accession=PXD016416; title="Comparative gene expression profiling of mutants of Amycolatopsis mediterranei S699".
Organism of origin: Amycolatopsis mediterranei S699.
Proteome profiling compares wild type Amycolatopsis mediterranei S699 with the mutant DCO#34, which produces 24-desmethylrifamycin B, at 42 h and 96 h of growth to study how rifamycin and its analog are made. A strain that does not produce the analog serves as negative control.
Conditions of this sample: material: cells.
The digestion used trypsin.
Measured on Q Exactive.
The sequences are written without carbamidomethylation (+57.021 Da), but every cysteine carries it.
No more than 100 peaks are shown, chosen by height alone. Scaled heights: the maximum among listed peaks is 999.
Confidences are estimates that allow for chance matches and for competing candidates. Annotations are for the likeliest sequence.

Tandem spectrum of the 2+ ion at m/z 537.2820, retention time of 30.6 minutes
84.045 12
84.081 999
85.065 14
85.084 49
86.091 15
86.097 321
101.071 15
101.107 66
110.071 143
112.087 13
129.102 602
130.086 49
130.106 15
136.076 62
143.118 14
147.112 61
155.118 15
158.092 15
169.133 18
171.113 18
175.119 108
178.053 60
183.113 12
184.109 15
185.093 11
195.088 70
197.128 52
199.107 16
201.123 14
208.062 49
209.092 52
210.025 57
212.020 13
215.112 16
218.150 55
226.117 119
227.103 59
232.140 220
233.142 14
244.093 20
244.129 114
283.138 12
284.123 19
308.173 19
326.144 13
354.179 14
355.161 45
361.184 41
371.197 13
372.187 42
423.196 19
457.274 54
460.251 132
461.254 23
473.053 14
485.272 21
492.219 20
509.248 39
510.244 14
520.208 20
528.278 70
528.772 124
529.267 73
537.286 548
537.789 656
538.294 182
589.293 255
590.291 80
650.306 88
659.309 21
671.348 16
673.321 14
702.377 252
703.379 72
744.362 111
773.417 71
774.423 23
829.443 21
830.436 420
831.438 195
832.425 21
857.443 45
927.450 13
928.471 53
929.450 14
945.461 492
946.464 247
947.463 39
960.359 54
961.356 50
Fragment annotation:
y1 +R: 175.119
y2 +G: 232.140
y3 +E: 361.184
y4 +V: 460.251
y5 +E: 589.293
y6 +I: 702.377
y7 +A: 773.417
y8 +G: 830.436
y9 +D: 945.461
b2 +KD: 244.129
b4 +GA: 372.187
b5 +I: 485.272
y1-NH3: 158.092
y2-NH3: 215.112
y9-H2O: 927.450
b2-H2O: 226.117
b2-NH3: 227.103
b3-H2O: 283.138
b3-NH3: 284.123
b4-H2O: 354.179
b4-NH3: 355.161
a1: 101.107
a5: 457.274
parent-H2O^2: 528.278
parent-NH3^2: 528.772
parent^2: 537.286
internal-DGA: 244.093
imm E-H2O: 84.045
imm K-NH3: 84.081
imm L/I: 86.097
imm R-NH3: 112.087
imm K-NH3 M+1: 85.084
y2 M+1: 233.142
y4 M+1: 461.254
parent^2 M+1: 537.789
parent^2 M+2: 538.294
y5 M+1: 590.291
y6 M+1: 703.379
y7 M+1: 774.423
y8 M+1: 831.438
y9 M+1: 946.464
y9 M+2: 947.463
Match: KDGAIEVEGR [99%]
Modified residues: none; Molecular formula: C44H76N14O17; Calculated monoisotopic mass: 1072.5513 Da; Mass error: -1.7 ppm; Matched intensity: 73%; Backbone bonds with an ion: 9 of 9; Source protein: Translation initiation factor IF-1 (infA, A0A9R0U641); Location: 4-13; Organism: Amycolatopsis mediterranei; Precursor neutral mass: 1072.549 Da; Order taken from the database: none